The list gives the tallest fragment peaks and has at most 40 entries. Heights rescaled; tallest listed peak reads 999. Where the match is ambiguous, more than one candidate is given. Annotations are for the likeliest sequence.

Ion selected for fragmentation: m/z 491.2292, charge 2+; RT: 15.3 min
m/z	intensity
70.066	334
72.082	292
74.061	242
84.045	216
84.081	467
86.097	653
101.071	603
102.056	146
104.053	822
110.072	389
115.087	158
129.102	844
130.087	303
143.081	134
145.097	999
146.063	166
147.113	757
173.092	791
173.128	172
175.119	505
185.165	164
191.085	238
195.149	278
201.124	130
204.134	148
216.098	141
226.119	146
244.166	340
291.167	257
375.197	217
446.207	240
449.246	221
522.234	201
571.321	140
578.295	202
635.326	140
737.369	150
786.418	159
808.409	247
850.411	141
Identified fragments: y1 +K = 147.113; y4 +GGN = 375.197; y5 +M(+15.99) = 522.234; y6 +I = 635.326; y8 +SQ = 850.411; y1-18 = 129.102; y1-17 = 130.087; y6-64 = 571.321; a2 = 191.085; internal QIM(+15.99)G = 446.207; imm. Q-17 = 84.045; imm. K-17 = 84.081; imm. L/I = 86.097; imm. Q = 101.071; imm. M = 104.053
Top candidate: MSQIM(+15.99)GGNK, very high
Modified residues: oxidation on M5 | Molecular formula: C38H68N12O14S2 | Precursor error: +1.9 ppm | Bonds covered: 5 of 8 | Protein match: Putative serine protease F56F10.1 (F56F10.1, P90893) | Protein's organism: Caenorhabditis elegans | Stretches of unproven order: S2-Q3, G6-N8

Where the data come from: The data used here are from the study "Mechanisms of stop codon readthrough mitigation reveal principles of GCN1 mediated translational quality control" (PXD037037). Organisms in this study: Caenorhabditis elegans and Homo sapiens. The sample was digested using trypsin. These are HCD spectra acquired on Q Exactive HF.